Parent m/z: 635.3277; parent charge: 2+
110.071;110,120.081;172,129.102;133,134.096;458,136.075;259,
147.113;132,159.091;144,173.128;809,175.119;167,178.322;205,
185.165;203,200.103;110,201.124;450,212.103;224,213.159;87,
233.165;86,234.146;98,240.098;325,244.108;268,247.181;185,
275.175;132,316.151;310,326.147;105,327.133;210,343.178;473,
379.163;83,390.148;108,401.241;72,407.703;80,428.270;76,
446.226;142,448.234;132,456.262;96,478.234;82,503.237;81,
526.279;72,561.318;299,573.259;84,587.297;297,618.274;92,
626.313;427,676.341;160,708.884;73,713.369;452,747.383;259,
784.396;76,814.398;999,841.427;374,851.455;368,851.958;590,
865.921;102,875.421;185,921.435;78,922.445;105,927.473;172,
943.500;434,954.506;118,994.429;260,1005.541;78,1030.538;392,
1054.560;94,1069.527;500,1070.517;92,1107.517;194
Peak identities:
y8: 814.398
b3: 343.178
b2: 244.108
y9: 927.473
immonium W: 159.091
y4: 446.226
y1-H2O: 129.102
y1: 147.113
b4: 456.262
y6: 618.274
y8²⁺: 407.703
a4: 428.270
Proposed sequence: WGVIPVDGDSPK, probability 0.98
Precursor error: +0.6 ppm; Explained intensity: 20%; Bond coverage: 6 of 11; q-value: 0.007

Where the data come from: Species in the dataset: Yarrowia lipolytica and Rhodotorula toruloides. Sample details: strain: IFO0880; material: cells; method: label-free data-dependent acquisition, Orbitrap Fusion Lumos. Cleaved with trypsin. Ion dissociation was performed by HCD.